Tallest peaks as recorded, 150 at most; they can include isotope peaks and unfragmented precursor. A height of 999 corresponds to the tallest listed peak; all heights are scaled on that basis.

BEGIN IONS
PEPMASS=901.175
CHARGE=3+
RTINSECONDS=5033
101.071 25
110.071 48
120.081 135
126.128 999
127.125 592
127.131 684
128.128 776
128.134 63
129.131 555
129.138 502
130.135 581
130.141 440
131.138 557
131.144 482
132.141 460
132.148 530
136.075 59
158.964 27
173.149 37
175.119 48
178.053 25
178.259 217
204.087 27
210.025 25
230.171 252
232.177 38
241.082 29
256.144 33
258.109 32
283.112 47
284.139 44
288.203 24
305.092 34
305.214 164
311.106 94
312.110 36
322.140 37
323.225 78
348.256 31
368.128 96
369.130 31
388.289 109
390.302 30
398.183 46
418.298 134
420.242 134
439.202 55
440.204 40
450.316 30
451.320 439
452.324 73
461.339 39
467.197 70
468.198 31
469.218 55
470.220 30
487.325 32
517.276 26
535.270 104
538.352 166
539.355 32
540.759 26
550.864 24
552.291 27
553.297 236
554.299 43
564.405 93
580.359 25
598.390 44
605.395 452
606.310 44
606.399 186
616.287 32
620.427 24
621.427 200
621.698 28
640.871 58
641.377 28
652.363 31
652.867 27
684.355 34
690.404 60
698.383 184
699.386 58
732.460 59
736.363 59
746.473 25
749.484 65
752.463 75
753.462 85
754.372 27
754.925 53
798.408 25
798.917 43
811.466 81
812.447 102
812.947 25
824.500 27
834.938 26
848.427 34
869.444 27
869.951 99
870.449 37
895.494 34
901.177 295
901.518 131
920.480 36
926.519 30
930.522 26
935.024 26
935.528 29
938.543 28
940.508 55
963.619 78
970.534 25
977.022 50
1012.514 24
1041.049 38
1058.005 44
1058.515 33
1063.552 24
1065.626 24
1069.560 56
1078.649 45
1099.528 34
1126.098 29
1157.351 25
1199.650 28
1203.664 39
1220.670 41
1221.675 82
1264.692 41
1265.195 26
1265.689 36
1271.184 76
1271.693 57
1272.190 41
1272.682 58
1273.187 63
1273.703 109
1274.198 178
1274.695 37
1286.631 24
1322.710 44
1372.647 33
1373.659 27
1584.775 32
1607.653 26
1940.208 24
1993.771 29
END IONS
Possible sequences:
#1 (tmtpro)-N(deam)DALEK(tmtpro)VEDDTLQGLK(tmtpro): 99%
PTMs: a TMTpro tag on the N-terminus, deamidation on N1, a TMTpro tag on K6 and a TMTpro tag on K16 | Monoisotopic mass: 2700.5003 Da | Cleavages seen: 14 of 15 | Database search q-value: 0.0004 | Order not shown by the fragments: L4-E5
Interpreted peaks:
y_1	451.320
y_2	564.405
y_3	621.427
y_4	749.484
y_6	963.619
y_7	1078.649
y_9	1322.710
b_1	420.242
b_2	535.270
b_3	606.310
b_5	848.427
b_6++	640.871
b_7++	690.404
b_8++	754.925
b_9++	812.447
b_10++	869.951
b_11++	920.480
b_12++	977.022
b_13++	1041.049
b_14++	1069.560
b_15++	1126.098
y_4-NH3	732.460
precursor-NH3+++	895.494
precursor+++	901.177
internal ALEK(tmtpro)	746.473
Q immonium	101.071
tag ion	305.214
reporter	126.128
reporter	127.125
reporter	127.131
reporter	128.128
reporter	128.134
reporter	129.131
reporter	129.138
reporter	130.135
reporter	130.141
reporter	131.138
reporter	131.144
reporter	132.141
reporter	132.148
y_1 iso1	452.324
b_6++ iso1	641.377
b_9++ iso1	812.947
b_10++ iso1	870.449
precursor+++ iso1	901.518

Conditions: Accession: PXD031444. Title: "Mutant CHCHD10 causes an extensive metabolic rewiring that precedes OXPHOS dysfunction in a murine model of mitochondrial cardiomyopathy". This sample is of Mus musculus origin. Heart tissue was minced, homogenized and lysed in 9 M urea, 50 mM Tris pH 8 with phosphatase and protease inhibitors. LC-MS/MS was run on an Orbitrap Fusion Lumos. Sample details: material: heart. The enzyme used for digestion was trypsin. The spectra come from Orbitrap Fusion Lumos, and fragmentation was by HCD.